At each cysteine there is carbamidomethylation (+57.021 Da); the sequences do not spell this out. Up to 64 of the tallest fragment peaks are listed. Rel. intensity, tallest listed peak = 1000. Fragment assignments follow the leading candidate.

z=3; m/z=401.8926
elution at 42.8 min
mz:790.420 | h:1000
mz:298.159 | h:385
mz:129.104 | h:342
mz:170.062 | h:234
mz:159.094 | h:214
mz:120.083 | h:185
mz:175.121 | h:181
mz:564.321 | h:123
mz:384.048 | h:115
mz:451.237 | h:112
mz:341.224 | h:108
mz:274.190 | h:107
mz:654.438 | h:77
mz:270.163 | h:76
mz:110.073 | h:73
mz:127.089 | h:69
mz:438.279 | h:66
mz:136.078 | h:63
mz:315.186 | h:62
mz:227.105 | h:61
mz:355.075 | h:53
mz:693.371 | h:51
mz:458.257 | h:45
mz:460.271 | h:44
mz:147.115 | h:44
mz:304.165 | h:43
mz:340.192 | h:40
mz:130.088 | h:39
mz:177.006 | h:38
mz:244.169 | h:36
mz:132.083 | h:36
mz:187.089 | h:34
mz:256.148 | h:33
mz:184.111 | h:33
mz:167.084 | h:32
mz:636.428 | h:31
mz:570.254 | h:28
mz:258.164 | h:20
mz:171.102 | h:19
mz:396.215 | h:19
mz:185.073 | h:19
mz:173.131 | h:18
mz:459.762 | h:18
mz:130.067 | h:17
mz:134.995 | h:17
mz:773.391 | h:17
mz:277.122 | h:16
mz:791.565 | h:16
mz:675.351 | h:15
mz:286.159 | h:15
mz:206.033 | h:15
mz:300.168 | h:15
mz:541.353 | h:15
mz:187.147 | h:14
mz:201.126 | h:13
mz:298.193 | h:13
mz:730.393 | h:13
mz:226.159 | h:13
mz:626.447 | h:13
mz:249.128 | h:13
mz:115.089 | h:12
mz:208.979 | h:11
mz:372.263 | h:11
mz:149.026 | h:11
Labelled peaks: 175.121 [y(1)]; 304.165 [y(2)]; 451.237 [y(3)]; 564.321 [y(4)]; 693.371 [y(5)]; 790.420 [y(6)]; 459.762 [y(7)^2+]; 286.159 [b(2)]; 675.351 [y(5)-18]; 773.391 [y(6)-17]; 258.164 [a(2)]; 396.215 [p-17^3+]; 226.159 [internal KP]; 227.105 [internal PQ[+0.9840]]; 249.128 [internal FE-28]; 277.122 [internal FE]; 315.186 [internal WK]; 340.192 [internal PQ[+0.9840]L]; 120.083 [Imm-F]; 159.094 [Imm-W]
ID: VWKPQ[+0.9840]LFER (confidence 99%)
Modifications: deamidation on Q5
Formula: C58H86N14O14
Calculated monoisotopic mass: 1202.6448 Da
Error: +9.3 ppm
Matched intensity: 47%
Cleavages seen: 7 of 8
Source protein: Large ribosomal subunit protein bL28m (MRPL28, Q13084)
Protein positions: 104-112
Taxon: Homo sapiens

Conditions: Sample organism: Homo sapiens. Enzyme used for proteolysis: trypsin. Fragmentation used: HCD.